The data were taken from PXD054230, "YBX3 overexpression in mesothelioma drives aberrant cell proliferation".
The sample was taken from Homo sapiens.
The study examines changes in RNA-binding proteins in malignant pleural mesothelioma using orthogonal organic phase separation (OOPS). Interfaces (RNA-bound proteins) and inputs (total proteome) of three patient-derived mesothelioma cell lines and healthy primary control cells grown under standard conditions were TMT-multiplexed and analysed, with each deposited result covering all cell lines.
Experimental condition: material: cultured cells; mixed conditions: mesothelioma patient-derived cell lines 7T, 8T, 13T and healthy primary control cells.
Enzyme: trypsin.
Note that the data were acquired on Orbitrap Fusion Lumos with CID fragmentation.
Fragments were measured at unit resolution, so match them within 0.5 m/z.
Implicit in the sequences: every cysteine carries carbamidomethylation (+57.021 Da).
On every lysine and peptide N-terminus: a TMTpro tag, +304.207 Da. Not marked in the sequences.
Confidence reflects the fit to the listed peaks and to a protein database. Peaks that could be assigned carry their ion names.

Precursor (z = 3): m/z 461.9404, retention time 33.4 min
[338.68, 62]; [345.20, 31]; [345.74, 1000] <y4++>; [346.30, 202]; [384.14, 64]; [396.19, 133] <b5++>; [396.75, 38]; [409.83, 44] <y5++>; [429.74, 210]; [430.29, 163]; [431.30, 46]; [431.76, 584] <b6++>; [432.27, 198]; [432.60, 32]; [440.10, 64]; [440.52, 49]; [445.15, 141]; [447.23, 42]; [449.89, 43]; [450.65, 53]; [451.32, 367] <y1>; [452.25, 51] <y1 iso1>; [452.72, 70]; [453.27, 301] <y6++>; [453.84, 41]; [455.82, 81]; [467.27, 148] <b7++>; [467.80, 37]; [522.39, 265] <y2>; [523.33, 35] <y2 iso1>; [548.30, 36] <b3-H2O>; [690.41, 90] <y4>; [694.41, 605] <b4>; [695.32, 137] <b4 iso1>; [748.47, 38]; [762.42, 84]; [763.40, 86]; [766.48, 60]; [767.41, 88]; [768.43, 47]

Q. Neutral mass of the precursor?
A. M = (m/z − 1.00728) × 3 = 1382.799 Da.

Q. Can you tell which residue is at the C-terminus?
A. Lysine (K).

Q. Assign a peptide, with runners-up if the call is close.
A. SSSQPAAK
Match confidence: confident
Also possible: nothing close

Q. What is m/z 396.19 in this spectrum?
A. m/z: 396.19 | Ion: b5++ | Description: the first 5 residues (SSSQP), charge 2+

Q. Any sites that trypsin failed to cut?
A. Count: 0.

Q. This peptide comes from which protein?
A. Metastasis-associated protein MTA2 (MTA2, O94776), residues 585 to 592.